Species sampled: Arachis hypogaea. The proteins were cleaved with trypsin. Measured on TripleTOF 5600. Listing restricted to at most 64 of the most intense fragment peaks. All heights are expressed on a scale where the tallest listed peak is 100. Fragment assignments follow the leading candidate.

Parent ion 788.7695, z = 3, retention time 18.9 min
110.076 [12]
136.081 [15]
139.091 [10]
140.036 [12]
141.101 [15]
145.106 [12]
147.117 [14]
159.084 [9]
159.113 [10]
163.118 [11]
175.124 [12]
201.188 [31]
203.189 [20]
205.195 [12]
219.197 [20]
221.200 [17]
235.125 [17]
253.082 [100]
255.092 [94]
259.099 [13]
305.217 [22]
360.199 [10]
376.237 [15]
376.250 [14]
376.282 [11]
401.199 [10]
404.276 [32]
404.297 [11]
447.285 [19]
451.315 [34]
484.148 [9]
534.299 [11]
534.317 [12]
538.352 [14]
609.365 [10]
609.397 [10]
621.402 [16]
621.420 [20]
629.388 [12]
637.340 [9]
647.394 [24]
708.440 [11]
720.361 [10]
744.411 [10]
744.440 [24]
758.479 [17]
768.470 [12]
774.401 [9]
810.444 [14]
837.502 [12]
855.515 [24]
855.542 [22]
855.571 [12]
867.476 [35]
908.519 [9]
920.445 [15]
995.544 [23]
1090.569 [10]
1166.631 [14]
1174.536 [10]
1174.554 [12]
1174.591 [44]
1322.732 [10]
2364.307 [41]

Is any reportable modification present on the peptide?
Yes, list an iTRAQ 8-plex tag on the N-terminus and an iTRAQ 8-plex tag on K17.

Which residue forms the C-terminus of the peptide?
The residue is lysine (K).

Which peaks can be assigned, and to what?
y1 at 451.315, y3 at 621.420, y4 at 758.479, y5 at 855.542, b1 at 376.250, b2 at 447.285, b3 at 534.317, b4 at 647.394, b6 at 867.476, b9 at 1166.631, b4-H2O at 629.388, precursor at 2364.307

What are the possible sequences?
- (itraq8)-AASLYGLGENTQPHGIK(itraq8) - 99%

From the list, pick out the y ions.
y1, y3, y4 and y5.

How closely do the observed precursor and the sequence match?
The m/z should be 788.7759 in theory, so the error is -8.1 ppm.

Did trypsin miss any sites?
No.

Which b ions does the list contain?
b1, b2, b3, b4, b6 and b9.